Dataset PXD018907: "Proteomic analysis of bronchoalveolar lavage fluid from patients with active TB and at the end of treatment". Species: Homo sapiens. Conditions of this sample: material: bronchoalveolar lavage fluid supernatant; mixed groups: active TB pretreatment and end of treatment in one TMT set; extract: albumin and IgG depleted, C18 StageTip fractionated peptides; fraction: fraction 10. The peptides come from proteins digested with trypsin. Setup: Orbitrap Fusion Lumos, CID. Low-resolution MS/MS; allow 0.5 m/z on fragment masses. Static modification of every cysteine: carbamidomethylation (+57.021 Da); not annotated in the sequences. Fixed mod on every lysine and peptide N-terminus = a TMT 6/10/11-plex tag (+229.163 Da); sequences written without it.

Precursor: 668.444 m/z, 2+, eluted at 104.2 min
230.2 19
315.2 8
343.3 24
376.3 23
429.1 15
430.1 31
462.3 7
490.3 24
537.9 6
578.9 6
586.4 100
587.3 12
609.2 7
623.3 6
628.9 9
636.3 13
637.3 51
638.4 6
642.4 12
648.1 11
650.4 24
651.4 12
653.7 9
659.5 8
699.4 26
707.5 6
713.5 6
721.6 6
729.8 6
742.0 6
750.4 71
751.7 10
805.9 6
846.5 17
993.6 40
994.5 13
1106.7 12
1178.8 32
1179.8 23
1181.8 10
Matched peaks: y3+ at 586.4 | b4+ at 750.4 | b3+ at 637.3 | y6+ at 993.6 | y4+ at 699.4 | b2+ at 490.3 | b1+ at 343.3 | y1+ at 376.3 | y5+ at 846.5 | y6+ iso1 at 994.5 | y3+ iso1 at 587.3 | a1+ at 315.2 | p-H2O++ at 659.5 | a2+ at 462.3 | a3+ at 609.2 | b3+ iso1 at 638.4
Sequence: IFFLPLK
Confidence in the match: 99%
Calculated monoisotopic mass: 1334.8732 Da | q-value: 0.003 | Protein match: Pigment epithelium-derived factor (SERPINF1, P36955) | Protein's organism: Homo sapiens